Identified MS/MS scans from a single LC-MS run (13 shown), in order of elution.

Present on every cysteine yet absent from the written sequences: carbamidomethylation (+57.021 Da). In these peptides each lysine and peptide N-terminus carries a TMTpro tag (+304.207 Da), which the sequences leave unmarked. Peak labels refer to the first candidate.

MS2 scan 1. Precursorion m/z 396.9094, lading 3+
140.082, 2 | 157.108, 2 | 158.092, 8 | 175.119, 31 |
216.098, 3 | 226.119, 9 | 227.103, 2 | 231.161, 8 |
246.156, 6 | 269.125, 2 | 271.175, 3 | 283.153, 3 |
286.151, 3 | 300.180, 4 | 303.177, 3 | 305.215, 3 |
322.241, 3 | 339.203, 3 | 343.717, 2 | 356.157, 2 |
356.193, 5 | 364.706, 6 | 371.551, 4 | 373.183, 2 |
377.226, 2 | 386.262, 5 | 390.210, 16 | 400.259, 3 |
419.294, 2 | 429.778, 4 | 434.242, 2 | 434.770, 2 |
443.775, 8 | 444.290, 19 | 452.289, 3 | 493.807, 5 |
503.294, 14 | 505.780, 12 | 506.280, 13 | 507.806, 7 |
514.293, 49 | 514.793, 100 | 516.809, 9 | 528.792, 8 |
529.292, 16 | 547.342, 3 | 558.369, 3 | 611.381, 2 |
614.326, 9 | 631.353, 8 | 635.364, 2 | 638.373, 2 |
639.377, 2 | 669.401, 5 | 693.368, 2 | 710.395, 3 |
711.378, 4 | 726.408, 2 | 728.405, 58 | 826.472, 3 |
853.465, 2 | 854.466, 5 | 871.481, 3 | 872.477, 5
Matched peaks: y1 +R = 175.119; y2 +Q = 303.177; y3 +S = 390.210; y4 +L = 503.294; y5 +Q = 631.353; y6 +P = 728.405; y6^2+ = 364.706; b1^2+ +R = 231.161; b2 +P = 558.369; b3^2+ +Q = 343.717; b4^2+ +L = 400.259; b5^2+ +S = 443.775; b6^2+ +Q = 507.806; y1-H2O = 157.108; y1-NH3 = 158.092; y2-NH3 = 286.151; y3-NH3 = 373.183; y5-NH3 = 614.326; y6-H2O = 710.395; y6-NH3 = 711.378; y6-NH3^2+ = 356.193; b2-NH3^2+ = 271.175; b3-NH3 = 669.401; b5-H2O^2+ = 434.770; int(PQL) = 339.203; whole tag = 305.215
Sequence: RPQLSQR [99%]
Modified residues: only the fixed ones
Explained intensity: 41%

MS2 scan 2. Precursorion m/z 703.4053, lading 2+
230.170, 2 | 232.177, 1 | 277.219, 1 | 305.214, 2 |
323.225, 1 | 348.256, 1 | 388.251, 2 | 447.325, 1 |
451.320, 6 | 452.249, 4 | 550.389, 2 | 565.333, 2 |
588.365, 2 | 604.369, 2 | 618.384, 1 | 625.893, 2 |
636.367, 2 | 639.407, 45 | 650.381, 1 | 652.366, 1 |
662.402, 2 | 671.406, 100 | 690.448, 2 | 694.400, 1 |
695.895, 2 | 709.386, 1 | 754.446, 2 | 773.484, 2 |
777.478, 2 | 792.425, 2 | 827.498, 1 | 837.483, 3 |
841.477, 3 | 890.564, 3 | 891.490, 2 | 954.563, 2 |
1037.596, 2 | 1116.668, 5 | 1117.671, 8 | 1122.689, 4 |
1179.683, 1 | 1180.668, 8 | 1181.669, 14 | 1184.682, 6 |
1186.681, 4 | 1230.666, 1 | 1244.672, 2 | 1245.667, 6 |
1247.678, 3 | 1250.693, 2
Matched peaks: y1 +K = 451.320; y2 +V = 550.389; y4 +GM[Oxidation] = 754.446; y5 +S = 841.477; y6 +L = 954.563; b1 +M[Oxidation] = 452.249; b2 +L = 565.333; b3 +S = 652.366; b4 +G = 709.386; y4-CH4SO = 690.448; y5-CH4SO = 777.478; y6-CH4SO = 890.564; b3-CH4SO = 588.365; b5-CH4SO = 792.425; b6-CH4SO = 891.490; parent-CH4SO^2+ = 671.406; parent-H2O^2+ = 694.400; whole tag = 305.214
Sequence: M[Oxidation]LSGM[Oxidation]VK [90%]
Modified residues: oxidation on M1 and oxidation on M5
Explained intensity: 50%

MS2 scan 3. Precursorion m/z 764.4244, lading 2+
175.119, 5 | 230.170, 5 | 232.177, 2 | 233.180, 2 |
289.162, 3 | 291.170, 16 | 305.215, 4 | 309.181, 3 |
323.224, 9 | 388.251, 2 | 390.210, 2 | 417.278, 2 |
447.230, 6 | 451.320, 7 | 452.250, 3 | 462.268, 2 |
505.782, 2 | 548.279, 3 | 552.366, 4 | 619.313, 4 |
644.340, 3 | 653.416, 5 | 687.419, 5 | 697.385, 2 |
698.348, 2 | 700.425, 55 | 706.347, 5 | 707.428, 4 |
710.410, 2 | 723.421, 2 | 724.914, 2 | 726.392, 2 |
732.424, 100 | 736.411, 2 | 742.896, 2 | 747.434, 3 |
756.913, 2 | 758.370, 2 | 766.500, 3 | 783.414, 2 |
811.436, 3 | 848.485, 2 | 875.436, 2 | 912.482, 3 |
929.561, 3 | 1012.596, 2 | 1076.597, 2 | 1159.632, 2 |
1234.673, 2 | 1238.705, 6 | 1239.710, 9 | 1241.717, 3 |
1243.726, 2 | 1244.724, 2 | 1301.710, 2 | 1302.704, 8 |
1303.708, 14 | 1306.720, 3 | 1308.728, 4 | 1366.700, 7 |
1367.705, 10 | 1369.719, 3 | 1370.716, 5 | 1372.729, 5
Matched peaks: y1 +K = 451.320; y2 +T = 552.366; y3 +T = 653.416; y4 +L = 766.500; y5 +Y = 929.561; y6 +M[Oxidation] = 1076.597; b1 +M[Oxidation] = 452.250; b4 +M[Oxidation]YL = 875.436; y6-CH4SO = 1012.596; b3-CH4SO = 698.348; b4-CH4SO = 811.436; b5-CH4SO = 912.482; parent-CH4SO^2+ = 732.424; whole tag = 305.215
Sequence: M[Oxidation]M[Oxidation]YLTTK [90%]
Modified residues: oxidation on M1 and oxidation on M2
Explained intensity: 36%

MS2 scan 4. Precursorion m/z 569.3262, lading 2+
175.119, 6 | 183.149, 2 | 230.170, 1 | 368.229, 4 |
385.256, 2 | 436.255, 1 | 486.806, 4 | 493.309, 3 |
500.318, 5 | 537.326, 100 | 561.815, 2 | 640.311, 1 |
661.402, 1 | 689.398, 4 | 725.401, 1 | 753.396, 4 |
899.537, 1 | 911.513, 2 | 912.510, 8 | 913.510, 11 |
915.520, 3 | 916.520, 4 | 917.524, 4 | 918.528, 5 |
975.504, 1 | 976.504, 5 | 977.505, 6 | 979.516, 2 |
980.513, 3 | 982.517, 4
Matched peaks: y1 +R = 175.119; y3 +PI = 385.256; b1 +M = 436.255; b3 +M[Oxidation]G = 640.311; b4 +I = 753.396; y3-NH3 = 368.229; b4-CH4SO = 689.398; b6-CH4SO = 899.537; a4 = 725.401; parent-CH4SO^2+ = 537.326
Sequence: MM[Oxidation]GIPIR [85%]
Modified residues: oxidation on M2
Explained intensity: 62%

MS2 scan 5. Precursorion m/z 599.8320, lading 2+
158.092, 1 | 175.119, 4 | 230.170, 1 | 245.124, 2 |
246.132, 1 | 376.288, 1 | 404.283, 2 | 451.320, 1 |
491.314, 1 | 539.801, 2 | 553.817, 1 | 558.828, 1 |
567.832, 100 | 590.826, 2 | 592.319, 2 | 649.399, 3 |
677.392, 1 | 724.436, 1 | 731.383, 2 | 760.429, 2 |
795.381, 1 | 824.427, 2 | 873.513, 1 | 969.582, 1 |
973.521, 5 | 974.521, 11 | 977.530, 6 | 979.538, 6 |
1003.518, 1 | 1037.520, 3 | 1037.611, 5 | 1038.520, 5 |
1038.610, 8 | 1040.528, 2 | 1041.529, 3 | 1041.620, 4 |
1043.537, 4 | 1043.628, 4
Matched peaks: y1 +R = 175.119; y6 = 795.381; b1 +V = 404.283; b2 +S = 491.314; b3 +W = 677.392; b4 +M[Oxidation] = 824.427; y1-NH3 = 158.092; y2-NH3 = 245.124; y6-CH4SO = 731.383; b4-CH4SO = 760.429; b5-CH4SO = 873.513; a1 = 376.288; a3 = 649.399; parent-CH4SO^2+ = 567.832; parent-H2O^2+ = 590.826
Sequence: VSWM[Oxidation]ISR [90%]
Modified residues: oxidation on M4
Explained intensity: 61%

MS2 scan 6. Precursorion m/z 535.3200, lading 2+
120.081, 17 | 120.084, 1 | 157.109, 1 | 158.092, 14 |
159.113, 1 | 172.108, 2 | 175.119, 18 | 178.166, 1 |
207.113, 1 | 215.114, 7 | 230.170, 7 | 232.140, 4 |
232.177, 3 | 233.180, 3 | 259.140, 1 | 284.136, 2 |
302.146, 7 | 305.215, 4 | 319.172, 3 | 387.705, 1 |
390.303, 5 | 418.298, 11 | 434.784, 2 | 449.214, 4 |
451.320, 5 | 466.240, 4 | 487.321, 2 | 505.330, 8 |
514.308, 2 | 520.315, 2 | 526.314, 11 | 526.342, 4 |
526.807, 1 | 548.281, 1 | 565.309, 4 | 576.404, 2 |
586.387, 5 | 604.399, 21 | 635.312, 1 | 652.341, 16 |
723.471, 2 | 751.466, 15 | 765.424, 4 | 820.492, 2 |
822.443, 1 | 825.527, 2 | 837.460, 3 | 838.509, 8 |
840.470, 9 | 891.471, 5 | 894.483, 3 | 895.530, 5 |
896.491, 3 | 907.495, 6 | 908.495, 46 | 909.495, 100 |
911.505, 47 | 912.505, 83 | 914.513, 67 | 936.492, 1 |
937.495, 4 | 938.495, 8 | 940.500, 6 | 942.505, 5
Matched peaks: y1 +R = 175.119; y2 +G = 232.140; y3 +S = 319.172; y4 +F = 466.240; y5 +V = 565.309; y6 +S = 652.341; b1 +L = 418.298; b2 +S = 505.330; b3 +V = 604.399; b4 +F = 751.466; y1-H2O = 157.109; y1-NH3 = 158.092; y2-NH3 = 215.114; y3-NH3 = 302.146; y4-NH3 = 449.214; y5-NH3 = 548.281; y6-NH3 = 635.312; b2-H2O = 487.321; b3-H2O = 586.387; b5-H2O = 820.492; a1 = 390.303; a3 = 576.404; a4 = 723.471; parent-H2O^2+ = 526.314; parent-NH3^2+ = 526.807; imm F = 120.081; whole tag = 305.215
Sequence: LSVFSGR [99%]
Modified residues: only the fixed ones
Explained intensity: 30%

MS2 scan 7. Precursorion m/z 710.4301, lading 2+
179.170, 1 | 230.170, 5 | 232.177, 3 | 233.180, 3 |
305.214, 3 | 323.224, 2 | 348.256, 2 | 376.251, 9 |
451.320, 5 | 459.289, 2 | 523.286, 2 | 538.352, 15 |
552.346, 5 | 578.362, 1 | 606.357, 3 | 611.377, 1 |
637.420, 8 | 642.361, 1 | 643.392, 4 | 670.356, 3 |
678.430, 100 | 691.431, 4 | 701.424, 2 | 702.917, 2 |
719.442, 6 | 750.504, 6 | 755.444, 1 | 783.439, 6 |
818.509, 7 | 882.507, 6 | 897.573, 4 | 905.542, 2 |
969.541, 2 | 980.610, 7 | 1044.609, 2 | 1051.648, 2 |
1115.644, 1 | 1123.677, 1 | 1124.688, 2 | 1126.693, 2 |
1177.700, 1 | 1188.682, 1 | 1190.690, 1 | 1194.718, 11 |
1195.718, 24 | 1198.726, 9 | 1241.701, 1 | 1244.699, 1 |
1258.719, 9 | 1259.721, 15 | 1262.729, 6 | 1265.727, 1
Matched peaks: y1 +K = 451.320; y2 +S = 538.352; y3 +V = 637.420; y4 +L = 750.504; y5 +F = 897.573; y6 +M[Oxidation] = 1044.609; b1 +A = 376.251; b2 +M[Oxidation] = 523.286; b3 +F = 670.356; b4 +L = 783.439; b5 +V = 882.507; b6 +S = 969.541; y6-CH4SO = 980.610; b2-CH4SO = 459.289; b3-CH4SO = 606.357; b4-CH4SO = 719.442; b5-CH4SO = 818.509; b6-CH4SO = 905.542; a1 = 348.256; a3 = 642.361; a4 = 755.444; parent-CH4SO^2+ = 678.430; parent-H2O^2+ = 701.424; whole tag = 305.214
Sequence: AM[Oxidation]FLVSK [99%]
Modified residues: oxidation on M2
Explained intensity: 63%

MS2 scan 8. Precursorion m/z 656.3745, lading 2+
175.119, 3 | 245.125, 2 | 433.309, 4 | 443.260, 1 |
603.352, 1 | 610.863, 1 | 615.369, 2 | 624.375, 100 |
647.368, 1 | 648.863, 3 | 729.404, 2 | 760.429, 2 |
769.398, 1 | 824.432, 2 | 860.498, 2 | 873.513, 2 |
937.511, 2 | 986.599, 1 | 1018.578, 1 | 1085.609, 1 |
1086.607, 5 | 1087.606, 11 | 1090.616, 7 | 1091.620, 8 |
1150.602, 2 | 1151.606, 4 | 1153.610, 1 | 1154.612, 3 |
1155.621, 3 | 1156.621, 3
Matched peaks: y1 +R = 175.119; y7 = 860.498; b4 = 824.432; b5 +I = 937.511; y2-NH3 = 245.125; b4-CH4SO = 760.429; b5-CH4SO = 873.513; b6-CH4SO = 986.599; parent-CH4SO^2+ = 624.375; parent-H2O^2+ = 647.368
Sequence: M[Oxidation]VSWIISR [90%]
Modified residues: oxidation on M1
Explained intensity: 65%

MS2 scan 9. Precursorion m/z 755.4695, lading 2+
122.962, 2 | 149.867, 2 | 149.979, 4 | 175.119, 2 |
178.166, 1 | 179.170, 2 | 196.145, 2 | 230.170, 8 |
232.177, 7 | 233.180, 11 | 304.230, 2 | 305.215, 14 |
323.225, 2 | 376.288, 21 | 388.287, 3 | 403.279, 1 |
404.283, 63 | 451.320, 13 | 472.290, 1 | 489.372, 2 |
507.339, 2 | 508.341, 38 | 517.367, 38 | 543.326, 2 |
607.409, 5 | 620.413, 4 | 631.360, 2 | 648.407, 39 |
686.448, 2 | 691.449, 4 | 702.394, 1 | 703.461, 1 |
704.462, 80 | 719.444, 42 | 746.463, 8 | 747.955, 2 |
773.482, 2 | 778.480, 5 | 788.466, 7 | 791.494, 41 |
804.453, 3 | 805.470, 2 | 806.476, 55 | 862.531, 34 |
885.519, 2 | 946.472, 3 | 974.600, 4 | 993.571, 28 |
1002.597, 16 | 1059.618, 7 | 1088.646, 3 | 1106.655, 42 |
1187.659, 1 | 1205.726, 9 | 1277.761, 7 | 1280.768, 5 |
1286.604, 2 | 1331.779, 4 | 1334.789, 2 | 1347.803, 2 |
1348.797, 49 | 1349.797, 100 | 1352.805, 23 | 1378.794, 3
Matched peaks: y1 +K = 451.320; y2 +G = 508.341; y3 +V = 607.409; y4 +P = 704.462; y5 +S = 791.494; y6 +A = 862.531; y7 +M = 993.571; y8 +L = 1106.655; b1 +V = 404.283; b2 +L = 517.367; b3 +M = 648.407; b4 +A = 719.444; b5 +S = 806.476; b7 +PV = 1002.597; b8 +G = 1059.618; y4-H2O = 686.448; y5-H2O = 773.482; y8-H2O = 1088.646; b5-H2O = 788.466; b6-H2O = 885.519; a1 = 376.288; a2 = 489.372; a3 = 620.413; a4 = 691.449; a5 = 778.480; a7 = 974.600; parent-H2O^2+ = 746.463; whole tag = 305.215
Sequence: VLMASPVGK [99%]
Modified residues: only the fixed ones
Explained intensity: 69%

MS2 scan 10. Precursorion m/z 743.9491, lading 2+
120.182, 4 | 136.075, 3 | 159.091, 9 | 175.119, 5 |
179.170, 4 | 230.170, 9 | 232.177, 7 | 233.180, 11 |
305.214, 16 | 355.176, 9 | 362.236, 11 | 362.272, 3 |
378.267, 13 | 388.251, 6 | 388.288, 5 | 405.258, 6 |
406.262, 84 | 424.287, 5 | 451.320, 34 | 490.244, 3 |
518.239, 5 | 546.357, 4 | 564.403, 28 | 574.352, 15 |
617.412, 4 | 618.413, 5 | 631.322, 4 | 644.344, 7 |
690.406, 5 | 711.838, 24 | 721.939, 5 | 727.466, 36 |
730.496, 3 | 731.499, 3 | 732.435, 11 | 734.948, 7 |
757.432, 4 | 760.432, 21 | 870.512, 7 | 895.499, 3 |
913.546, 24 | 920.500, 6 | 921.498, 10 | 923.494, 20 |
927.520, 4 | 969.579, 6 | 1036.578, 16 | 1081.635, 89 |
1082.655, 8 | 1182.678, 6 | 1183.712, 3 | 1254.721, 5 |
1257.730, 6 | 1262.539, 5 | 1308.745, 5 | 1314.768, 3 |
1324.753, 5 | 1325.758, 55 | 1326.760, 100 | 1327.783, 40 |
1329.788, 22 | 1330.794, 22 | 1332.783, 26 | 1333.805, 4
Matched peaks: y1 +K = 451.320; y2 +L = 564.403; y3 +Y = 727.466; y4 +W = 913.546; y6 +PA = 1081.635; b1 +T = 406.262; b3 +PA = 574.352; b4 +W = 760.432; b5 +Y = 923.494; b6 +L = 1036.578; a1 = 378.267; a3 = 546.357; a4 = 732.435; a5 = 895.499; parent-H2O^2+ = 734.948; int(PAW) = 355.176; int(PAWY) = 518.239; int(PAWYL) = 631.322; imm Y = 136.075; imm W = 159.091; whole tag = 305.214
Sequence: TPAWYLK [95%]
Modified residues: only the fixed ones
Explained intensity: 48%
Probably co-isolated: TLVLIGAQGVGR (2+, m/z 744.47): y1 = 175.119; b3 = 618.413; y7 = 644.344; b4 = 731.499; y8 = 757.432; y9 = 870.512; y10 = 969.579

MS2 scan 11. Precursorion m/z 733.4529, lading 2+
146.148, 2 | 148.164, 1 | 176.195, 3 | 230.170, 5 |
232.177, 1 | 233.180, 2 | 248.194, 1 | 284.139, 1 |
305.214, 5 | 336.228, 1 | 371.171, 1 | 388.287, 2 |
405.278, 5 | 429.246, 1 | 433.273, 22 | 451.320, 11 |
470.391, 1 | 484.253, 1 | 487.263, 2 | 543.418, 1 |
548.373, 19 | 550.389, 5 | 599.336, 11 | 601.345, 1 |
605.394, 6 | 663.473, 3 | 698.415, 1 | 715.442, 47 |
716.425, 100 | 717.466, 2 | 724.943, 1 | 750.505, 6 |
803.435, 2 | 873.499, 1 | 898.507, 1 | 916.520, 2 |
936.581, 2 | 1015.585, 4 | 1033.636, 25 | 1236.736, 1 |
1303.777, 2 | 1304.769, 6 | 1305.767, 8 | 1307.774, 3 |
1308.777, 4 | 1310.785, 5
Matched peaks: y1 +K = 451.320; y2 +V = 550.389; y3 +L = 663.473; y4 +S = 750.505; y5 +W = 936.581; y6 +P = 1033.636; b1 +Q = 433.273; b4 +PWS = 803.435; b5 +L = 916.520; b6 +V = 1015.585; b5-H2O = 898.507; a1 = 405.278; parent-NH3^2+ = 724.943; int(PWS) = 371.171; int(PWSL) = 484.253; whole tag = 305.214
Sequence: QPWSLVK [99%]
Modified residues: only the fixed ones
Explained intensity: 29%

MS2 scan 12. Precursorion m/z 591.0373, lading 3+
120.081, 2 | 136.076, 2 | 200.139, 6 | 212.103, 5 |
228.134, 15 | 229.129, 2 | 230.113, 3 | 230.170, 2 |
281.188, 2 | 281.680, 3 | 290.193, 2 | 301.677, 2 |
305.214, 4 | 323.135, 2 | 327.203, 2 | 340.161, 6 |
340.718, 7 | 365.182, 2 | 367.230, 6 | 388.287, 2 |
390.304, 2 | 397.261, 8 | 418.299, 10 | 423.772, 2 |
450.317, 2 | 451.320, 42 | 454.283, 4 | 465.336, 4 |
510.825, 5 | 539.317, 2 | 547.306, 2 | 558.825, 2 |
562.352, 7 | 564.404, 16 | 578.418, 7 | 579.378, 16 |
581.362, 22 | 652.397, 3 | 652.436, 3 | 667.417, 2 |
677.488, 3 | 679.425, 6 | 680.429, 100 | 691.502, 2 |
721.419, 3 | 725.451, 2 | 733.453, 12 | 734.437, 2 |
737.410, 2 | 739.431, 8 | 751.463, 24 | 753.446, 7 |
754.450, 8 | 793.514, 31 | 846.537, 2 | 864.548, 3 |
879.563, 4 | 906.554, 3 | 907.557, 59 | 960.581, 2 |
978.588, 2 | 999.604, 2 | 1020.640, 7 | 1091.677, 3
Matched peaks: y1 +K = 451.320; y2 +Q = 579.378; y2^2+ = 290.193; y3^2+ +T = 340.718; y4 +A = 751.463; y5 +I = 864.548; y6 +N = 978.588; b1 +I = 418.299; b2 +Y = 581.362; b3 +V = 680.429; b4 +I = 793.514; b5 +N = 907.557; b6 +I = 1020.640; b7 +A = 1091.677; y2-NH3 = 562.352; y2-NH3^2+ = 281.680; y4-H2O = 733.453; y4-NH3 = 734.437; y4-H2O^2+ = 367.230; y5-H2O = 846.537; y5-H2O^2+ = 423.772; y6-H2O = 960.581; a1 = 390.304; a3 = 652.436; a5 = 879.563; int(IN-CO) = 200.139; int(TQ-H2O) = 212.103; int(IN) = 228.134; int(TQ) = 230.113; int(VIN) = 327.203; imm Y = 136.076; whole tag = 305.214
Sequence: IYVINIATQK [99%]
Modified residues: only the fixed ones
Explained intensity: 77%

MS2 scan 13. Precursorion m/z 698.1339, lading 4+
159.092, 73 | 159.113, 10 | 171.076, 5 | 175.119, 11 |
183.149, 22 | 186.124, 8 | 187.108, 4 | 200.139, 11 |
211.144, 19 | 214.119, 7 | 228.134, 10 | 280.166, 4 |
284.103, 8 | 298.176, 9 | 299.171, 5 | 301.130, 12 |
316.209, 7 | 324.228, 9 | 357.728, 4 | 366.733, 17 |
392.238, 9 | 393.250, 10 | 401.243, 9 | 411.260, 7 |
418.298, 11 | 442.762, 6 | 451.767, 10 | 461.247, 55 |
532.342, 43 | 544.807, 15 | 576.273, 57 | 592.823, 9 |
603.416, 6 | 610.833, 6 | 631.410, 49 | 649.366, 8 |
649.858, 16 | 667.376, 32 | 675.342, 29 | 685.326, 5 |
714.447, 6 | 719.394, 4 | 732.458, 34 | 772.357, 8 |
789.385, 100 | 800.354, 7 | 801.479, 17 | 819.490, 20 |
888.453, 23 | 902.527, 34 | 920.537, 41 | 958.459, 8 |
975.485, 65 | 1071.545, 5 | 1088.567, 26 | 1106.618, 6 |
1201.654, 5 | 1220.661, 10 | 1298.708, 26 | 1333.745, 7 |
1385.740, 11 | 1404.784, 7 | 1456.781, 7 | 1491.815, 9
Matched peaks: y1 +R = 175.119; y4 +GTQ = 461.247; y5 +D = 576.273; y6 +V = 675.342; y7 +N = 789.385; y8 +V = 888.453; y9 +S = 975.485; y10 +L = 1088.567; y11 +L = 1201.654; y12 +P = 1298.708; y12^2+ = 649.858; y13 +S = 1385.740; y14 +A = 1456.781; b1 +L = 418.298; b2 +N = 532.342; b3 +V = 631.410; b4 +T = 732.458; b5 +S = 819.490; b6 +T = 920.537; b7 +W = 1106.618; b8 +N = 1220.661; b9 +L = 1333.745; b10 +A = 1404.784; b11 +S = 1491.815; y7-NH3 = 772.357; y9-NH3 = 958.459; y10-NH3 = 1071.545; y11-NH3^2+ = 592.823; b4-H2O = 714.447; b5-H2O = 801.479; b6-H2O = 902.527; a3 = 603.416; int(SV-CO) = 159.113; int(PL-CO) = 183.149; int(NV-CO) = 186.124; int(SV) = 187.108; int(NL-CO) = 200.139; int(PL) = 211.144; int(NV) = 214.119; int(NL) = 228.134; int(SPL-H2O) = 280.166; int(SPL) = 298.176; int(NLA) = 299.171; int(WN) = 301.130; int(PLL) = 324.228; int(SPLL) = 411.260; imm W = 159.092
Sequence: LNVTSTWNLASPLLSVNVDGTQR [99%]
Modified residues: only the fixed ones
Explained intensity: 86%

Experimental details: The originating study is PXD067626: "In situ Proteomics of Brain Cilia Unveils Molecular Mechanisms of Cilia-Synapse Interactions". Organism of origin: Mus musculus. Proteolytic enzyme: trypsin. The technique used to fragment the peptides was HCD.